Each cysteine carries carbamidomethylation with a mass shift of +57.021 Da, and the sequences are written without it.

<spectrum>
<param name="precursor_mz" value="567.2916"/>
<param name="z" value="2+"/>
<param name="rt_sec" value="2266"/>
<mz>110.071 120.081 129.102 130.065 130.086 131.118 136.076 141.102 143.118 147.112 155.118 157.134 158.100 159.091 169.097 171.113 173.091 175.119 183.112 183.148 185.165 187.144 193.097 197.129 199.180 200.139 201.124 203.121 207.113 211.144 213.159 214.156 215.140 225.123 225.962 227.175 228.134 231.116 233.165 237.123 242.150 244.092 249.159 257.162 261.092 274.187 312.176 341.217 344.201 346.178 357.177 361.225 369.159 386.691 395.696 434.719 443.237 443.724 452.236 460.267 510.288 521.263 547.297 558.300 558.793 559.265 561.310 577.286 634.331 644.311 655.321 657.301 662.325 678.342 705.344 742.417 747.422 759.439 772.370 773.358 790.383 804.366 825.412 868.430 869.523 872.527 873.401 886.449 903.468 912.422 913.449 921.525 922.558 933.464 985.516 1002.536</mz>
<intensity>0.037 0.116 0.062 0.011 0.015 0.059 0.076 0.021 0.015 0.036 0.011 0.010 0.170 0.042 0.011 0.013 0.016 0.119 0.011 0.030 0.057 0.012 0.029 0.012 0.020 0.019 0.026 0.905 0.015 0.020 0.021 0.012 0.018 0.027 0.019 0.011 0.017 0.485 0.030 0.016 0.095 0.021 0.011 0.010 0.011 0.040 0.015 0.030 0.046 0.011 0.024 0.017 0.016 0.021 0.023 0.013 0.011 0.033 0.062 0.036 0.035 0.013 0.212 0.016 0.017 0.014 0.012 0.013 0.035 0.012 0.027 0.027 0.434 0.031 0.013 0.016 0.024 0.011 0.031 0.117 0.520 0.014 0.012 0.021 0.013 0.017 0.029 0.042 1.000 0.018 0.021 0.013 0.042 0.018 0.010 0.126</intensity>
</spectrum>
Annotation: y1 +R = 175.119, y2 +V = 274.187, y3 +W = 460.267, y4 +S = 547.297, y5 +D = 662.325, y6 +Q = 790.383, y6(2+) = 395.696, y7 +L = 903.468, y7(2+) = 452.236, y8 +V = 1002.536, b2 +MV = 231.116, b3 +L = 344.201, y2-NH3 = 257.162, y3-NH3 = 443.237, y5-H2O = 644.311, y6-H2O = 772.370, y6-NH3 = 773.358, y6-H2O(2+) = 386.691, y7-NH3 = 886.449, y7-NH3(2+) = 443.724, y8-NH3 = 985.516, a2 = 203.121, VL-CO internal = 185.165, VL internal = 213.159, LQ-CO internal = 214.156, LQ internal = 242.150, QD internal = 244.092, VLQ internal = 341.217, LQD internal = 357.177, imm. W = 159.091
Possible identities:
* MVLQDSWVR	very high
PTMs: none; Precursor mass error: -1.1 ppm; Cleavages seen: 8 of 8; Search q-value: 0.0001; From protein: Dimethylglycine dehydrogenase, mitochondrial (DMGDH, A0A2U9B9R3); Position in protein: 323-331; Taxon: Scophthalmus maximus

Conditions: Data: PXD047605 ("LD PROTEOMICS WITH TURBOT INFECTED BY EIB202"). Derived from Scophthalmus maximus. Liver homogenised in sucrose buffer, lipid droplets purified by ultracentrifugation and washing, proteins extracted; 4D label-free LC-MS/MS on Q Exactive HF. Recorded for this sample: material: liver lipid droplets; time: 48 hours post-injection; treatment: PBS injection (control). The proteins were cleaved with trypsin. Spectra from Q Exactive HF, fragmentation method HCD.